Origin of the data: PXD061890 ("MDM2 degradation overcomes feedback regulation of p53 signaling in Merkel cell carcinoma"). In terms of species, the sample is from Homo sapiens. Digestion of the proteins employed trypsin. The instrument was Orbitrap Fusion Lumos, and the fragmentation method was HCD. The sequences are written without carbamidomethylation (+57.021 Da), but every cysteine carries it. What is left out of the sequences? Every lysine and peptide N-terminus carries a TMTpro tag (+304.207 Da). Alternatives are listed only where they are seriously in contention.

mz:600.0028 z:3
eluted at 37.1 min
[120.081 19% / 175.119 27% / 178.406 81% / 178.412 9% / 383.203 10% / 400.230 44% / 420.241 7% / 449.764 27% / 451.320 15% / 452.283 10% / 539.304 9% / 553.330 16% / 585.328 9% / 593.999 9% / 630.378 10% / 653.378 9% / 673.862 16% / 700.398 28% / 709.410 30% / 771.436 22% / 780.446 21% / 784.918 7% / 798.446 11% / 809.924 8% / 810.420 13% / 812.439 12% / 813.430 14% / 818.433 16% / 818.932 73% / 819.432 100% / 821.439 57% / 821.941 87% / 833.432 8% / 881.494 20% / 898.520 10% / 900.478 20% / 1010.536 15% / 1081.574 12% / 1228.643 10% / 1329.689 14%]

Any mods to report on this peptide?
None.

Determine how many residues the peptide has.
Residue count: 14.

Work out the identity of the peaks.
175.119 -> y1 +R, 400.230 -> y4 +PGA, 898.520 -> y9, 449.764 -> y9^2, 673.862 -> y13^2, 452.283 -> b1 +F, 553.330 -> b2 +T, 700.398 -> b3 +F, 771.436 -> b4 +A, 900.478 -> b5 +E, 812.439 -> b13^2, 383.203 -> y4-NH3, 539.304 -> y5-NH3, 709.410 -> y7-NH3, 780.446 -> y8-NH3, 881.494 -> y9-NH3, 1010.536 -> y10-NH3, 1081.574 -> y11-NH3, 1228.643 -> y12-NH3, 1329.689 -> y13-NH3, 593.999 -> precursor-H2O^3, 120.081 -> F immonium

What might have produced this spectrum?
FTFAETAGLRPGAR [99%]

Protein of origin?
Signal-induced proliferation-associated protein 1 (SIPA1, Q96FS4), residues 714 to 727.

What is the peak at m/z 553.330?
m/z 553.330 = b2; the first 2 residues (FT), charge 1+.

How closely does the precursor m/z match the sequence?
The m/z should be 600.0025 in theory, so the error is +0.4 ppm.